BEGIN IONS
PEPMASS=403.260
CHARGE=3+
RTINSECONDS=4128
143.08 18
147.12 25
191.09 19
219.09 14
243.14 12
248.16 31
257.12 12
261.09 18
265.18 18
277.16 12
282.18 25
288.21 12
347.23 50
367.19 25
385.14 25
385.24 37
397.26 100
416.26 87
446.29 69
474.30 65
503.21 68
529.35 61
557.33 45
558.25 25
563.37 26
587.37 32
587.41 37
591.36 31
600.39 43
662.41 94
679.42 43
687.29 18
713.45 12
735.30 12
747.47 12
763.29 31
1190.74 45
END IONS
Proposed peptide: QLRPIAIQLR
Conf.: almost certain, 99%
Chemical formula: C54H98N18O13 | Calculated monoisotopic mass: 1206.7561 Da | Bond coverage: 4 of 9 | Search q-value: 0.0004 | Source protein: Arachidonate 5-lipoxygenase (D915_007426, A0A4E0RKH3) | Location: 335-344 | Species: Fasciola hepatica | Precursor neutral mass: 1206.758 Da
Fragment annotation:
288.21: y2
529.35: y4
265.18: y4++
600.39: y5
248.16: b4++
591.36: b5-NH3
662.41: b6-NH3
397.26: precursor-H2O+++
282.18: internal PIA

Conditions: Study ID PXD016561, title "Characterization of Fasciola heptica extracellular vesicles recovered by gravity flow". The sample derives from Fasciola hepatica. The study characterises the protein cargo of extracellular vesicles released in vitro by adult Fasciola hepatica and isolated by a gravity flow dialysis method, comparing it with vesicles from differential centrifugation, and tests their immunomodulatory effects on murine dendritic cells. The deposited data are a shotgun proteomics identification of the gravity-flow vesicles. Sample conditions: material: extracellular vesicles from excretory-secretory products; time: adult stage, 5 h culture; extract: gravity flow dialysis isolation. Proteins were digested with trypsin.